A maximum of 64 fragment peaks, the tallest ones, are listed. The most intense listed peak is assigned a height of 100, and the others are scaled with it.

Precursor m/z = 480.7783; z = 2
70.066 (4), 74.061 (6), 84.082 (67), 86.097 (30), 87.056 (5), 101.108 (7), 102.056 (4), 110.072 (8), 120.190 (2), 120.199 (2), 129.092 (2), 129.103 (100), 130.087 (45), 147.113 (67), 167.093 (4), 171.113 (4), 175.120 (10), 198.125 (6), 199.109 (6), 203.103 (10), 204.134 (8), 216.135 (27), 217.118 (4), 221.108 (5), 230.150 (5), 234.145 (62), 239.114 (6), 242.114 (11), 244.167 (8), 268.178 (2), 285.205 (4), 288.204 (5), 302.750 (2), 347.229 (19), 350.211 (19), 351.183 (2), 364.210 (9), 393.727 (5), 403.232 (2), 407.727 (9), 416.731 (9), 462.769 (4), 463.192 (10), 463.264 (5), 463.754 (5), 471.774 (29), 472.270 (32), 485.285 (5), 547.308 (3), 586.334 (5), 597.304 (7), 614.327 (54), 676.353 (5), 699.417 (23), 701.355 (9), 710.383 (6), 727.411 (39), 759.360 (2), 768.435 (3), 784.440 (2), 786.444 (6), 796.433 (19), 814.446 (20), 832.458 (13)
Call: KREAELSK [99%]
Elemental formula: C40H73N13O14; Calculated monoisotopic mass: 959.5400 Da; Mass error: +2.1 ppm; Precursor neutral mass: 959.542 Da
Identified fragments: 147.113 y1 | 234.145 y2 | 347.229 y3 | 547.308 y5 | 676.353 y6 | 832.458 y7 | 416.731 y7++ | 285.205 b2 | 485.285 b4 | 614.327 b5 | 727.411 b6 | 364.210 b6++ | 814.446 b7 | 407.727 b7++ | 129.103 y1-H2O | 130.087 y1-NH3 | 216.135 y2-H2O | 217.118 y2-NH3 | 268.178 b2-NH3 | 597.304 b5-NH3 | 710.383 b6-NH3 | 796.433 b7-H2O | 101.108 a1 | 586.334 a5 | 699.417 a6 | 786.444 a7 | 471.774 parent-H2O++ | 472.270 parent-NH3++ | 84.082 imm K-NH3 | 86.097 imm L/I | 102.056 imm E

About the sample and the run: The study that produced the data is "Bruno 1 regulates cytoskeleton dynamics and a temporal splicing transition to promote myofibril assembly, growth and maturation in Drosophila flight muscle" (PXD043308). Organism: Drosophila melanogaster. Experimental condition: material: flight muscle. Protease: trypsin. Spectra were recorded on Q Exactive HF using HCD fragmentation.